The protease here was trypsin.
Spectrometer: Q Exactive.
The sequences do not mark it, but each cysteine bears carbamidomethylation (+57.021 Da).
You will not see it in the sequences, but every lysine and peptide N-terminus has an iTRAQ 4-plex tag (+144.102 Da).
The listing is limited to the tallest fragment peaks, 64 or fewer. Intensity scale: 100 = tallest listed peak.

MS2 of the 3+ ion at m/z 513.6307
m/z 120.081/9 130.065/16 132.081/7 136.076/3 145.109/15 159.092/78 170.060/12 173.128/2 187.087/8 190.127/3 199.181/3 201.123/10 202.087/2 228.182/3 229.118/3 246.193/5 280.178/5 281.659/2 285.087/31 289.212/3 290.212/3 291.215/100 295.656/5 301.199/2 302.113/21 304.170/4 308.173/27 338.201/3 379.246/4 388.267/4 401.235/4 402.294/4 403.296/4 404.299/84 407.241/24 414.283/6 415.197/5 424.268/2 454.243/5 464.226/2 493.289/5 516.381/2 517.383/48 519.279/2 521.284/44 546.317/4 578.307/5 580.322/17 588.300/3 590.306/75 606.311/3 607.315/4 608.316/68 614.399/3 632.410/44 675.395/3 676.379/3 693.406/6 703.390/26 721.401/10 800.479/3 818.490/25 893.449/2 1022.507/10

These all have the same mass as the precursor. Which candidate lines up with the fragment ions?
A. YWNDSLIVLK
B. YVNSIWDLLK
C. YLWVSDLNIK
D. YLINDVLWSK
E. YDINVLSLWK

B

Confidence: 99%
Labelled peaks: 291.215 -> y1+; 404.299 -> y2+; 517.383 -> y3+; 632.410 -> y4+; 818.490 -> y5+; 308.173 -> b1+; 407.241 -> b2+; 521.284 -> b3+; 608.316 -> b4+; 721.401 -> b5+; 1022.507 -> b7+; 614.399 -> y4-H2O+; 800.479 -> y5-H2O+; 401.235 -> y5-NH3++; 590.306 -> b4-H2O+; 703.390 -> b5-H2O+; 280.178 -> a1+; 379.246 -> a2+; 493.289 -> a3+; 580.322 -> a4+; 693.406 -> a5+; 173.128 -> int SI-CO; 201.123 -> int SI; 229.118 -> int DL; 302.113 -> int WD; 415.197 -> int IWD; 136.076 -> Imm-Y; 159.092 -> Imm-W; 145.109 -> tag ion